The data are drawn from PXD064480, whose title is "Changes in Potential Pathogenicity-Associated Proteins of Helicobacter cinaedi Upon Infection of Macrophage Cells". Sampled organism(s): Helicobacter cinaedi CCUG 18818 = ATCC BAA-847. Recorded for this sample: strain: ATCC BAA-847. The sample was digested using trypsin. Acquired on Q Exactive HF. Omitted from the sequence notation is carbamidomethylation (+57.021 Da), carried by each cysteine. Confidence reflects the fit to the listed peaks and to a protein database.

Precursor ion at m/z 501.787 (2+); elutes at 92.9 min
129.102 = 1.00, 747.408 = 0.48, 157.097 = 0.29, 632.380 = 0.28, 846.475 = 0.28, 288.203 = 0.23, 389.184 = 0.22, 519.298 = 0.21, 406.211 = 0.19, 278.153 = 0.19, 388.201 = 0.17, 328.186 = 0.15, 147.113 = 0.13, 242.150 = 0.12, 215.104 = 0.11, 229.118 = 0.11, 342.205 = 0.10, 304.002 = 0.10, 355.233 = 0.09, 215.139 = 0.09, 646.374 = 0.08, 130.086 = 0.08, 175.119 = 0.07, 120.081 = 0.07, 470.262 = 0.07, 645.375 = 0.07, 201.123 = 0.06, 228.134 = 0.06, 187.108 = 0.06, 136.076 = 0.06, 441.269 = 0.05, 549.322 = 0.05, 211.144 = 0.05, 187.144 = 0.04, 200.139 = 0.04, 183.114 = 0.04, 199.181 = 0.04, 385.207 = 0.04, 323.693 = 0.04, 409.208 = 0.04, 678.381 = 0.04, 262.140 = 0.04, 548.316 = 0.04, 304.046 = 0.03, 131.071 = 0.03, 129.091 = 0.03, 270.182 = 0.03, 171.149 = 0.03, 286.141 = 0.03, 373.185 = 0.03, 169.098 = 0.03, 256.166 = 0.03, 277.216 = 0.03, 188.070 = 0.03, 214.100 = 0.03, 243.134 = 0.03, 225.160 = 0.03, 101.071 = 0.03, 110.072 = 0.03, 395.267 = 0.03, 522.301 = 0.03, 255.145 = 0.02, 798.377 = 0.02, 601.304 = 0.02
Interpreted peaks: 101.071 immonium Q, 129.102 a2, 130.086 y1-NH3, 147.113 y1, 157.097 b2, 187.108 int(VD-CO), 201.123 int(DL-CO), 215.104 int(VD), 229.118 int(DL), 242.150 int(IQ), 256.166 b3, 278.153 y2, 328.186 int(VDL), 342.205 int(DLI), 355.233 int(LIQ), 388.201 y3-H2O, 389.184 y3-NH3, 406.211 y3, 441.269 int(VDLI), 470.262 int(DLIQ), 519.298 y4, 632.380 y5, 747.408 y6, 846.475 y7
Sequences that fit:
1) GVVDLIQMK	99%
Formula: C44H79N11O13S
Share of listed intensity explained: 70%
Source protein: Elongation factor G (fusA, A0AAI8MNR2)
Species: Helicobacter cinaedi
Precursor neutral mass: 1001.559 Da